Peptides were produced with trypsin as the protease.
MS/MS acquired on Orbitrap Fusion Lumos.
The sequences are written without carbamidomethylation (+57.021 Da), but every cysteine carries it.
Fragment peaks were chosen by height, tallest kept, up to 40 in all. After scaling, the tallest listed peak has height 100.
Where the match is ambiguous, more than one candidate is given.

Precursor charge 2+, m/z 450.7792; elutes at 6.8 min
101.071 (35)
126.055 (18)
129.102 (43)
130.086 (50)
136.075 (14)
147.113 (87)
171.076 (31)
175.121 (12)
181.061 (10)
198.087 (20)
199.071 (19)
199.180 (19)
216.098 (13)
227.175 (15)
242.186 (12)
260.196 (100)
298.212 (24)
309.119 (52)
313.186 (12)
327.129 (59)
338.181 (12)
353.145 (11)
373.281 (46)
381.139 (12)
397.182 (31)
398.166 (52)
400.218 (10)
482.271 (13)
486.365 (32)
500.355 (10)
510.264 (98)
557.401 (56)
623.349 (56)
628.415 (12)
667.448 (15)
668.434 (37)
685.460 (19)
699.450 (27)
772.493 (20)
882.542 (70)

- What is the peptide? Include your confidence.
  QSQALILK
Confidence: firm, 99%

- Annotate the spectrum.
  y1: 147.11
y2: 260.20
y3: 373.28
y4: 486.37
y5: 557.40
y6: 685.46
y7: 772.49
b2: 216.10
y1-18: 129.10
y1-17: 130.09
y2-18: 242.19
y6-17: 668.43
b2-18: 198.09
b2-17: 199.07
b3-17: 327.13
b4-18: 397.18
b4-17: 398.17
b5-18: 510.26
b6-18: 623.35
a1: 101.07
internal-LI-28: 199.18
internal-LI: 227.18
internal-ALI: 298.21
internal-QAL: 313.19
internal-SQAL: 400.22

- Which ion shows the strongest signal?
  m/z 260.196 is assigned as y2, that is, the last 2 residues (LK), charge 1+.

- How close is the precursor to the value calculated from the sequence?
  Error -0.2 ppm vs. calculated m/z 450.7793.